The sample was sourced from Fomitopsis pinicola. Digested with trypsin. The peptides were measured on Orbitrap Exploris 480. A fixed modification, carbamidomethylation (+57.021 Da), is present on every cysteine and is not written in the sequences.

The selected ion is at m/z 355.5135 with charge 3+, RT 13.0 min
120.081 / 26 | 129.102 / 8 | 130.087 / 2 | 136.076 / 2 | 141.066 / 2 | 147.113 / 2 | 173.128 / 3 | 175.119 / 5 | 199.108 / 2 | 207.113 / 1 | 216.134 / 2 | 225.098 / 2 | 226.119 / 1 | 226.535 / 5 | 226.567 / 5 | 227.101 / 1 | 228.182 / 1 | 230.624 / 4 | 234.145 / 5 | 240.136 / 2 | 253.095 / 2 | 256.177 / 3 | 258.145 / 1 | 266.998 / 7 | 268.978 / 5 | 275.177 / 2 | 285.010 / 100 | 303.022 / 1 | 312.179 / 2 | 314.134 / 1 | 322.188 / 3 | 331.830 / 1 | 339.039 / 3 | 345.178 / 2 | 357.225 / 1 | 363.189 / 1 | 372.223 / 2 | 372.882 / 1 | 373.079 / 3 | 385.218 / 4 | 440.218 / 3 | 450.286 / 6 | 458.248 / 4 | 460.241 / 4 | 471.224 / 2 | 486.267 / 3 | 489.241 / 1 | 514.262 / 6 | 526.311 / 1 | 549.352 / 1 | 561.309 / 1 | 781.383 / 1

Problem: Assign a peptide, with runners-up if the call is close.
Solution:
#1 EKEAFPESK (prob. 0.99)

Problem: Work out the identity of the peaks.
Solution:
immonium F 120.08
y1-H2O+ 129.10
y1-NH3+ 130.09
y1+ 147.11
y2-H2O+ 216.13
y4++ 230.62
y2+ 234.15
b2-H2O+ 240.14
b2+ 258.15
int. PES 314.13
y3-H2O+ 345.18
y3+ 363.19
b4-H2O+ 440.22
y4+ 460.24

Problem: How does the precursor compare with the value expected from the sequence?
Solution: theoretical_mz=355.5135; error=+0.1 ppm.